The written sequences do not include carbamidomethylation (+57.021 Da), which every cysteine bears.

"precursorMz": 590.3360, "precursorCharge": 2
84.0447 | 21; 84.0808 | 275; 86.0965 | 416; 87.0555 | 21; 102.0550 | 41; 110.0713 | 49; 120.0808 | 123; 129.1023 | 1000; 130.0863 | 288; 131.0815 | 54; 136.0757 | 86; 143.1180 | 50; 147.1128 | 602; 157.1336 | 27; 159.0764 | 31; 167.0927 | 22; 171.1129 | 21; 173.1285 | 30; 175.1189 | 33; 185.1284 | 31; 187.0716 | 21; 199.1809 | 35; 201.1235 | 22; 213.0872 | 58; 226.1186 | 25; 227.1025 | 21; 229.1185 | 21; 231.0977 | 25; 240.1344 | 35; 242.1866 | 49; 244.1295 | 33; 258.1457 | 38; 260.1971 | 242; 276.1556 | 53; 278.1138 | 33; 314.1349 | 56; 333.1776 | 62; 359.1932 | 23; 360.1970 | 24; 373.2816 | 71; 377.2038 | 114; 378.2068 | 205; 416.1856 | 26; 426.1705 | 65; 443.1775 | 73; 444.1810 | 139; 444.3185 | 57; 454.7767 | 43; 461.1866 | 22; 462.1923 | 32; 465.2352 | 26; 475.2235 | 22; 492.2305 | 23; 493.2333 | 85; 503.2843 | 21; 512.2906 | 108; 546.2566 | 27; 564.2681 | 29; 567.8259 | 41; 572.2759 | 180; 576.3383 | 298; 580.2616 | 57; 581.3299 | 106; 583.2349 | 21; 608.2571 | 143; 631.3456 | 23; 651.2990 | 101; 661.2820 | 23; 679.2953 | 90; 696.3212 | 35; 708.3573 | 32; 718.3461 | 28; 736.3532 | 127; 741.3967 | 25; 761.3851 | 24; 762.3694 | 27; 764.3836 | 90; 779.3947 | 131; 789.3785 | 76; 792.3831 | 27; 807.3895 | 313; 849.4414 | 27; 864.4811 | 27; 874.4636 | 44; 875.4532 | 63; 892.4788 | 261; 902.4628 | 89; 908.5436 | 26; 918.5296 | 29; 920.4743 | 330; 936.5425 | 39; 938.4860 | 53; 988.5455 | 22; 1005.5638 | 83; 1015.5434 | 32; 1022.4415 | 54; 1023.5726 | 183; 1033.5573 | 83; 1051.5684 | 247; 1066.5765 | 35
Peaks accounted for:
147.1128,y1+ +K
260.1971,y2+ +I
373.2816,y3+ +L
1051.5684,y8+
807.3895,b6+
920.4743,b7+ +L
1033.5573,b8+ +I
129.1023,y1-H2O+
130.0863,y1-NH3+
242.1866,y2-H2O+
789.3785,b6-H2O+
902.4628,b7-H2O+
1015.5434,b8-H2O+
779.3947,a6+
892.4788,a7+
1005.5638,a8+
581.3299,precursor-H2O++
512.2906,internal LRQN
84.0447,imm(Q-NH3)
84.0808,imm(K-NH3)
86.0965,imm(L/I)
87.0555,imm(N)
Call: KS(+79.97)LRQNLIK
Match probability: 98%
Modified residues: phosphorylation on S2 | Formula: C48H91N16O16P | Explained intensity: 54% | Observed mass: 1178.657 Da

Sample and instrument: The sample under study is from Borreliella burgdorferi. Conditions of this sample: run type: fraction series; strain: B31-5A4; extract: total proteome, high pH reversed-phase fractionation; fraction: fraction 2.